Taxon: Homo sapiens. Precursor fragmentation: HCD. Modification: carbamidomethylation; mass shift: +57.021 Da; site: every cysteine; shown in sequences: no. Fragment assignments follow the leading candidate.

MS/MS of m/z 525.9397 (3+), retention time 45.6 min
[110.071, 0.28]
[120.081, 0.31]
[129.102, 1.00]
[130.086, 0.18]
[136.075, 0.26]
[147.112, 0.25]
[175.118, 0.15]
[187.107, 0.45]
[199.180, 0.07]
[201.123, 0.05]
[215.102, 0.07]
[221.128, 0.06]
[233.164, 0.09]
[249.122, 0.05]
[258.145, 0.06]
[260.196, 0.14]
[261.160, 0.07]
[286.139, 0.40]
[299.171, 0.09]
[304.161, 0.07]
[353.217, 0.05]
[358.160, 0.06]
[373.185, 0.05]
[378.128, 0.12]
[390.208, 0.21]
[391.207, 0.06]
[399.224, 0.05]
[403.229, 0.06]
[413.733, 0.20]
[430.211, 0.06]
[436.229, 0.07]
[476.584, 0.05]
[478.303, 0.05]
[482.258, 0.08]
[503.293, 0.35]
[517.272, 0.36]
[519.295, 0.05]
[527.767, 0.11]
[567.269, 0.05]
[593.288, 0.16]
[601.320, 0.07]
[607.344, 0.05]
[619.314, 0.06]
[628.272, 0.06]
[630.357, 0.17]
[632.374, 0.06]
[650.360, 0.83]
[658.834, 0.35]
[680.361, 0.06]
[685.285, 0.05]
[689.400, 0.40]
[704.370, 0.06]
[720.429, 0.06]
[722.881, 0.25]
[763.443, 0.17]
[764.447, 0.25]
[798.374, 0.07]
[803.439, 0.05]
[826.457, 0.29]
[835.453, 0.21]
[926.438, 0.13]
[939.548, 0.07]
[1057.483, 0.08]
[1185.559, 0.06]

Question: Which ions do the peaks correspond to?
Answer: y1+ (147.112) | y2+ (260.196) | y4+ (519.295) | y5+ (632.374) | y6+ (689.400) | y7+ (826.457) | y7++ (413.733) | y8+ (939.548) | y10++ (601.320) | y11++ (658.834) | y12++ (722.881) | y12+++ (482.258) | b10+ (1185.559) | b10++ (593.288) | y1-H2O+ (129.102) | y1-NH3+ (130.086) | int(GLQ) (299.171) | int(DDF) (378.128) | int(GLQM) (430.211) | int(HGLQ) (436.229) | Imm-H (110.071) | Imm-F (120.081)

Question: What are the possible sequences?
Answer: MKDDFLHGLQMLK (0.99)